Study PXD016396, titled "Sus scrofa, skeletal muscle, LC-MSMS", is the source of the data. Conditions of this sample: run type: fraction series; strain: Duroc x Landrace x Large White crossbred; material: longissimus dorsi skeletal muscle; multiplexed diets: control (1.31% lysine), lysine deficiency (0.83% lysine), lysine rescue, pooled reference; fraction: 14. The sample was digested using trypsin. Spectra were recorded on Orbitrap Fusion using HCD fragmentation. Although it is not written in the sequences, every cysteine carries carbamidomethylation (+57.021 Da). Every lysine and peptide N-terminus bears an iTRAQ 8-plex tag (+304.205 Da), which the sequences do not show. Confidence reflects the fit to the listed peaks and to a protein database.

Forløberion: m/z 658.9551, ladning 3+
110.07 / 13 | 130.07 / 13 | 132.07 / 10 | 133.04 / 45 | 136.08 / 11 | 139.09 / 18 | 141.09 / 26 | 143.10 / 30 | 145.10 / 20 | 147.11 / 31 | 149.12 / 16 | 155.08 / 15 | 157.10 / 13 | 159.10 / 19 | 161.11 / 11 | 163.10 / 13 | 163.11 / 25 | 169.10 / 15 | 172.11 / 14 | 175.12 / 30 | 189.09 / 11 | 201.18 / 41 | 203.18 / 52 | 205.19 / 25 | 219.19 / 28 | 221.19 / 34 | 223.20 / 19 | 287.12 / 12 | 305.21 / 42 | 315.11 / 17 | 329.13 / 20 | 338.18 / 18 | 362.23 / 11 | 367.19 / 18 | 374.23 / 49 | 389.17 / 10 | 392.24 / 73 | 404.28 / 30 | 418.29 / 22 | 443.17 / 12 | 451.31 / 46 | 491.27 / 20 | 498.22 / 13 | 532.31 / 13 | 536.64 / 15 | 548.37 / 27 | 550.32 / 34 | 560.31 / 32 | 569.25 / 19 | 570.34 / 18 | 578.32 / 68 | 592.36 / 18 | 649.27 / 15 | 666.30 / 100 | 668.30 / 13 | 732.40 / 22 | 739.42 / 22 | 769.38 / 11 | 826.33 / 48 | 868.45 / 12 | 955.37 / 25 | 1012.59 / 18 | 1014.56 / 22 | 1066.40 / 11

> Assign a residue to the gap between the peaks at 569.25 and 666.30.
Subtraction gives 97.05, which matches the residue mass of proline (P) (97.05).

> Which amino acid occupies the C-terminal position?
Arginine, i.e. R.

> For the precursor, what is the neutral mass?
Mass (neutral) 1973.843 Da, computed as (m/z − 1.00728) × 3.

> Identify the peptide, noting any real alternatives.
SWPGCQECPACYR (0.99)

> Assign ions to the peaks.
[(133.04, "immonium C(cam)"), (136.08, "immonium Y"), (175.12, "y_1"), (315.11, "internal-PGC"), (329.13, "internal-CPA"), (338.18, "y_2"), (392.24, "b_1"), (443.17, "internal-PGCQ"), (498.22, "y_3"), (550.32, "a_2"), (560.31, "b_2-H2O"), (569.25, "y_4"), (578.32, "b_2"), (649.27, "y_5-NH3"), (666.30, "y_5"), (732.40, "b_4"), (826.33, "y_6"), (955.37, "y_7"), (1066.40, "y_8-NH3")]

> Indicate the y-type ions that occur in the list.
y1, y2, y3, y4, y5, y6 and y7.